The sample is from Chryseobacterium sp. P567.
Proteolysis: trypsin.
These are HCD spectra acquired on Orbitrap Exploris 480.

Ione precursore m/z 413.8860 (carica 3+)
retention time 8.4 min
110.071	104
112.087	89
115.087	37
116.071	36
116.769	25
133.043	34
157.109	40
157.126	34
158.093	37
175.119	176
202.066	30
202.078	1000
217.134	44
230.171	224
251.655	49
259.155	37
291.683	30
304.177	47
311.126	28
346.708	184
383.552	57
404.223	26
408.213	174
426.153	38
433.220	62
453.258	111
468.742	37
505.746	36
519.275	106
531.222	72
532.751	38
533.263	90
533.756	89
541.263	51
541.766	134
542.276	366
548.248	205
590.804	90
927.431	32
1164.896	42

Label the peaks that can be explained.
175.119 → y1+
346.708 → y3++
404.223 → y4++
468.742 → y5++
542.276 → y6++
304.177 → b2+
433.220 → b3+
548.248 → b4+
453.258 → b5++
157.109 → y1-H2O+
158.093 → y1-NH3+
531.222 → b4-NH3+
408.213 → precursor-NH3+++
112.087 → imm R-NH3
133.043 → imm C(cam)
230.171 → whole tag

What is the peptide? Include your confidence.
* RFEDK(tmt)C(cam)R (confident, 99%)

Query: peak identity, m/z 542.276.
Ion y6++ is the peak at m/z 542.276: the last 6 residues (FEDKCR), charge 2+.

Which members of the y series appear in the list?
y1, y3, y4, y5 and y6.

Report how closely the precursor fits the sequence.
Calc. m/z 413.8870, error -2.5 ppm.